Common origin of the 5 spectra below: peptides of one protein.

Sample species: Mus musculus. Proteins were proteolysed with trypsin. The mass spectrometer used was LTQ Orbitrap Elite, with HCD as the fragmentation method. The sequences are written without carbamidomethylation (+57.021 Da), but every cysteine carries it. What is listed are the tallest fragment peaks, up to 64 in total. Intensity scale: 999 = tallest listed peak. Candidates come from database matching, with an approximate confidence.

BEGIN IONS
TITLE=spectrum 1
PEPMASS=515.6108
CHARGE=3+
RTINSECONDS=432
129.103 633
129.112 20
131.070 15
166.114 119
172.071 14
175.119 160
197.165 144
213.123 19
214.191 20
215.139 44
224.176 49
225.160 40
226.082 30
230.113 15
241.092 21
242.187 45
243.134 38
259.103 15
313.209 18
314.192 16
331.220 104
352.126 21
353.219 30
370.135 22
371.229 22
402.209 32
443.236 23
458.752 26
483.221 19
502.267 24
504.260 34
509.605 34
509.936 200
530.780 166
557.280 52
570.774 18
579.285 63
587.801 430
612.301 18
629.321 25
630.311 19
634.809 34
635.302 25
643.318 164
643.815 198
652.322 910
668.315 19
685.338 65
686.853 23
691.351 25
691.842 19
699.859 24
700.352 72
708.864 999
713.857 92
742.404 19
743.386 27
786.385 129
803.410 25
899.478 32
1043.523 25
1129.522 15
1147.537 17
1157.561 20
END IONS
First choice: KLENGSITQNERR
Conf.: high
Could also be: none close
Identified fragments:
175.119	y1
331.220	y2
166.114	y2++
803.410	y6
402.209	y6++
458.752	y7++
502.267	y8++
530.780	y9++
587.801	y10++
652.322	y11++
708.864	y12++
242.187	b2
371.229	b3
629.321	b6
742.404	b7
313.209	y2-H2O
314.192	y2-NH3
443.236	y3-NH3
557.280	y4-NH3
685.338	y5-NH3
786.385	y6-NH3
899.478	y7-NH3
1043.523	y9-NH3
1157.561	y10-NH3
579.285	y10-NH3++
643.318	y11-H2O++
643.815	y11-NH3++
699.859	y12-H2O++
700.352	y12-NH3++
224.176	b2-H2O
225.160	b2-NH3
353.219	b3-H2O
612.301	b6-NH3
214.191	a2
509.605	parent-H2O+++
509.936	parent-NH3+++
172.071	int NG
215.139	int IT
230.113	int TQ
241.092	int NGS-H2O
243.134	int LE
259.103	int NGS

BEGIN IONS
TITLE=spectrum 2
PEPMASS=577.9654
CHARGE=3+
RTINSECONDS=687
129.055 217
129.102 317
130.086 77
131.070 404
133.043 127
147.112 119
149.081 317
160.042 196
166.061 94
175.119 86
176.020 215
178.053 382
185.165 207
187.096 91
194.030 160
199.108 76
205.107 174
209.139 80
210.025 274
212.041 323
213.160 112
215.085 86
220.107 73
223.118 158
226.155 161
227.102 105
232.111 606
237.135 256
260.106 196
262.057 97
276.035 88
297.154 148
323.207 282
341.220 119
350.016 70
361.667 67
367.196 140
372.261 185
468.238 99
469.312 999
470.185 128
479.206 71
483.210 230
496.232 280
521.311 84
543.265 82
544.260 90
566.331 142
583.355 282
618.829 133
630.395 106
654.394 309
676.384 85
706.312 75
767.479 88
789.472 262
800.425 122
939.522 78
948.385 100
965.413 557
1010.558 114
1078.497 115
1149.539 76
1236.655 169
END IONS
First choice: CVVHPEAGDLANPPKK
Conf.: high
Could also be: none close
Identified fragments:
147.112	y1
372.261	y3
469.312	y4
583.355	y5
654.394	y6
767.479	y7
939.522	y9
1010.558	y10
1236.655	y12
618.829	y12++
260.106	b2
496.232	b4
361.667	b6++
965.413	b9
483.210	b9++
1078.497	b10
1149.539	b11
129.102	y1-H2O
130.086	y1-NH3
566.331	y5-NH3
133.043	a1
232.111	a2
468.238	a4
199.108	int PE-CO
209.139	int VH-CO
226.155	int PK
227.102	int PE
237.135	int VH
323.207	int PPK
470.185	int PEAGD

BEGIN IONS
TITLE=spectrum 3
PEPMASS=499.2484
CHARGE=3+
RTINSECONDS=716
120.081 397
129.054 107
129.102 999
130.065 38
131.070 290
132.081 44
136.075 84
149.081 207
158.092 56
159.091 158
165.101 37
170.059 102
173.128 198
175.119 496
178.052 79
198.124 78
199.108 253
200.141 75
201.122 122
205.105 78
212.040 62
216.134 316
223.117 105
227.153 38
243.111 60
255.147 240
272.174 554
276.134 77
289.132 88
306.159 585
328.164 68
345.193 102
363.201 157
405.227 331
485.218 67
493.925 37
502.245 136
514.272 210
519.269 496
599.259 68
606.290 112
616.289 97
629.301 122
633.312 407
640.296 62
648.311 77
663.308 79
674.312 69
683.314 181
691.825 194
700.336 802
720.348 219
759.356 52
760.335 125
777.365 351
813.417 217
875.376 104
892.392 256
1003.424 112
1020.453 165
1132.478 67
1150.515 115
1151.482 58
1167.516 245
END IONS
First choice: LSKFQDGSNNVMR
Conf.: high
Could also be: none close
Identified fragments:
175.119	y1
306.159	y2
405.227	y3
519.269	y4
633.312	y5
720.348	y6
777.365	y7
892.392	y8
1020.453	y9
1167.516	y10
648.311	y11++
691.825	y12++
201.122	b2
158.092	y1-NH3
289.132	y2-NH3
502.245	y4-NH3
616.289	y5-NH3
760.335	y7-NH3
1003.424	y9-NH3
683.314	y12-NH3++
173.128	a2
198.124	int SK-H2O
216.134	int SK
276.134	int FQ
345.193	int SKF-H2O
363.201	int SKF
120.081	immonium F

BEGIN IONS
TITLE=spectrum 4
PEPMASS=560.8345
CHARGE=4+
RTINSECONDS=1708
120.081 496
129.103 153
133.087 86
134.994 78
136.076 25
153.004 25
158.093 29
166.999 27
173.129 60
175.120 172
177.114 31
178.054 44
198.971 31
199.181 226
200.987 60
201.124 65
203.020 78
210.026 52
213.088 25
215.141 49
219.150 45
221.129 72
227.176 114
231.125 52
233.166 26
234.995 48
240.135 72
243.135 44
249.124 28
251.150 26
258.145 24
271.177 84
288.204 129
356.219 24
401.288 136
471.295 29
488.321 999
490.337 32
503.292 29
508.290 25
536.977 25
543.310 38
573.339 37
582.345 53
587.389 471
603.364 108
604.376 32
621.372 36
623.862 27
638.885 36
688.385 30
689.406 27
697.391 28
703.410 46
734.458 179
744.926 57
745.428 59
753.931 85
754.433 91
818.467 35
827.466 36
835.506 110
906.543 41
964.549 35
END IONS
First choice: LLEKHITAKEIETFVSLLR
Conf.: high
Could also be: none close
Identified fragments:
175.120	y1
288.204	y2
401.288	y3
488.321	y4
587.389	y5
964.549	y8
227.176	b2
356.219	b3
621.372	b5
734.458	b6
835.506	b7
906.543	b8
582.345	b10++
638.885	b11++
703.410	b12++
753.931	b13++
827.466	b14++
689.406	b18+++
158.093	y1-NH3
271.177	y2-NH3
471.295	y4-NH3
603.364	b5-H2O
573.339	b10-H2O++
744.926	b13-H2O++
199.181	a2
173.129	int SL-CO
201.124	int SL
215.141	int IT
221.129	int TF-CO
240.135	int EK-H2O
243.135	int LE
249.124	int TF
251.150	int HI
258.145	int EK
508.290	int LEKH
120.081	immonium F
745.428	b13-H2O++ M+1
754.433	b13++ M+1

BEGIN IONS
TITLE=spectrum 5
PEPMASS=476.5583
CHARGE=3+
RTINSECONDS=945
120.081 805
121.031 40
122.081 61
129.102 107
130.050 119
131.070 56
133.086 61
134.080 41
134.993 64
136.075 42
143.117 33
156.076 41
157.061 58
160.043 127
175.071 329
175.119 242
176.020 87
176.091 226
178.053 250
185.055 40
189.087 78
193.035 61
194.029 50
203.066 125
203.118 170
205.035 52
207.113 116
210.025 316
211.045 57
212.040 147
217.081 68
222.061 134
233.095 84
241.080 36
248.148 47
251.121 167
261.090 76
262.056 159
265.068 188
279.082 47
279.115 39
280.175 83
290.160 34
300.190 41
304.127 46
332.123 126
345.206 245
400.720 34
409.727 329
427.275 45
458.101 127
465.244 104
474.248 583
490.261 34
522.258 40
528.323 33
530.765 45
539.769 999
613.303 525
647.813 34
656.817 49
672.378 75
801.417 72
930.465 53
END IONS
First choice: DSFMEEGSTLRR
Conf.: high
Could also be: none close
Identified fragments:
175.119	y1
345.206	y6++
409.727	y7++
474.248	y8++
539.769	y9++
613.303	y10++
656.817	y11++
203.066	b2
427.275	y3-NH3
528.323	y4-NH3
672.378	y6-NH3
801.417	y7-NH3
400.720	y7-H2O++
930.465	y8-NH3
465.244	y8-H2O++
530.765	y9-H2O++
647.813	y11-H2O++
185.055	b2-H2O
332.123	b3-H2O
175.071	a2
189.087	int ST
233.095	int ME-CO
251.121	int FM-CO
261.090	int ME
279.115	int FM
120.081	immonium F

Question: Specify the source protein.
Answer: Inositol 1,4,5-trisphosphate-gated calcium channel ITPR2 (Itpr2, Q9Z329).